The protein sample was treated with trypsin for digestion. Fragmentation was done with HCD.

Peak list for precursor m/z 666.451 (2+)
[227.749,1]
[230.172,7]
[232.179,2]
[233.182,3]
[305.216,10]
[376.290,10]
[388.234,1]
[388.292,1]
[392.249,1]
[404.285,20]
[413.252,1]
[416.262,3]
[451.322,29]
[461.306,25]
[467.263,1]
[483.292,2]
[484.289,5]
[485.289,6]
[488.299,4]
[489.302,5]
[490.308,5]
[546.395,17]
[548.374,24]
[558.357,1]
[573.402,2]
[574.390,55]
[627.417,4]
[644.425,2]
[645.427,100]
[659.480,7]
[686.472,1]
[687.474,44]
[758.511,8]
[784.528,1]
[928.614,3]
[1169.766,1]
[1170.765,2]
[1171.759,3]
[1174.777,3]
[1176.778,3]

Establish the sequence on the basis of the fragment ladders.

Converting the precursor at m/z 666.451 (2+) to neutral mass gives 1330.887 Da.

From a start of water plus a proton (19.018), the y ions read from the C-terminal end:
y1 451.322: +432.304 = K(+304.21)
y2 548.374: +97.052 = P
y3 645.427: +97.053 = P
y4 758.511: +113.084 = L/I
y6 928.614: +170.103 = perhaps A + V, or G + L/I (order unknown)
What is left from the last y ion to MH+: 403.28 = V with the terminal +304.21

b-ion series, N-terminus onward, starting at 1.007 (a proton):
b1 404.285: +403.278 = V with the terminal +304.21
b2 461.306: +57.021 = G
b3 574.390: +113.084 = L/I
b4 687.474: +113.084 = L/I
b5 784.528: +97.054 = P
From the final b ion to the full peptide (MH+, water subtracted): 529.36 = perhaps K(+304.21) + P (order unknown)

The peptide in the match is [TMTpro]-VGIIPPK[TMTpro], at 1330.883 Da by calculation. Telling L from I takes more than these masses.

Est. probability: 0.99
Fragment annotation: 305.216 is cleaved tag | 376.290 is a1 | 404.285 is b1 | 451.322 is y1 | 461.306 is b2 | 546.395 is a3 | 548.374 is y2 | 574.390 is b3 | 627.417 is y3-H2O | 645.427 is y3 | 659.480 is a4 | 687.474 is b4 | 758.511 is y4 | 784.528 is b5 | 928.614 is y6